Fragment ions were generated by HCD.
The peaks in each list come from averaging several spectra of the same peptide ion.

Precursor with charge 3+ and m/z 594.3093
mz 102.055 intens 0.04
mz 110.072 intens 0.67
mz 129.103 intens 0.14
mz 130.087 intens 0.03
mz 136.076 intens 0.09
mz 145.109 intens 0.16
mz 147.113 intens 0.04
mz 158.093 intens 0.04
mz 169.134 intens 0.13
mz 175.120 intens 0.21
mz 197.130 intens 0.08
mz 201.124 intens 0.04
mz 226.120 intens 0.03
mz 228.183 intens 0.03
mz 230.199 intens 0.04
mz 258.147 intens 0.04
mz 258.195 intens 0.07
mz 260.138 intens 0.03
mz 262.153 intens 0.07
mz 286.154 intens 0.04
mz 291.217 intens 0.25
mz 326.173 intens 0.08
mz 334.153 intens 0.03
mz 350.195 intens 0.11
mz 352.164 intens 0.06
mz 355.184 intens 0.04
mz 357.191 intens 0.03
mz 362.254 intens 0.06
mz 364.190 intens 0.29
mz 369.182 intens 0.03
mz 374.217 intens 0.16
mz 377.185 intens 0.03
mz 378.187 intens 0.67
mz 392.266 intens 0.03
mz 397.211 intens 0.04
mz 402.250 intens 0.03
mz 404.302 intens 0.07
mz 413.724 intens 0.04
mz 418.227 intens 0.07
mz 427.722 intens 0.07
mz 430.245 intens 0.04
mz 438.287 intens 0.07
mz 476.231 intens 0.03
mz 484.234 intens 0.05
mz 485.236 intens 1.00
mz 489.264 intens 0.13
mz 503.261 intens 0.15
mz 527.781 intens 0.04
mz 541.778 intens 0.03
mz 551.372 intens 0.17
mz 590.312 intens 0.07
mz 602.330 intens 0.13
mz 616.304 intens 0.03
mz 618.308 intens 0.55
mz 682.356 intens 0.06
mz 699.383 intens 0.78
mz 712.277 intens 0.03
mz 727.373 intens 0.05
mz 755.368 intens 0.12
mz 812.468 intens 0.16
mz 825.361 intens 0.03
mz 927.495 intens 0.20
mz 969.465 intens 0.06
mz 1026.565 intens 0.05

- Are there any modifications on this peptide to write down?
  Yes, list an iTRAQ 4-plex tag on the N-terminus and carbamidomethylation on C2.

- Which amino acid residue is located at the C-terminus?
  Arginine, R.

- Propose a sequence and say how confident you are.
  (itraq4)-IC(cam)AEHVDIPVEAQR
ID confidence: very strong

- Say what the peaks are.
  102.06 (Imm-E), 110.07 (Imm-H), 145.11 (whole tag), 158.09 (y(1)-NH3), 169.13 (internal PV-CO), 175.12 (y(1)), 197.13 (internal PV), 230.20 (a(1)), 258.20 (b(1)), 286.15 (y(2)-NH3), 326.17 (internal DIP), 350.20 (y(6)++), 352.16 (internal HVD), 357.19 (y(3)-NH3), 369.18 (b(5)-H2O++), 374.22 (y(3)), 378.19 (b(5)++), 397.21 (internal PVEA), 418.23 (b(2)), 427.72 (b(6)++), 476.23 (b(7)-H2O++), 485.24 (b(7)++), 489.26 (b(3)), 503.26 (y(4)), 541.78 (b(8)++), 590.31 (a(4)), 602.33 (y(5)), 618.31 (b(4)), 682.36 (y(12)++), 699.38 (y(6)), 727.37 (a(5)), 755.37 (b(5)), 812.47 (y(7)), 927.50 (y(8)), 969.47 (b(7)), 1026.57 (y(9))

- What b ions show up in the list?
  b1, b2, b3, b4, b5, b6, b7 and b8.

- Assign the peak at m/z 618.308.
  The signal at m/z 618.308 corresponds to b(4), namely the first 4 residues (ICAE), charge 1+.

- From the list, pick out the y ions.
  y1, y3, y4, y5, y6, y7, y8, y9 and y12.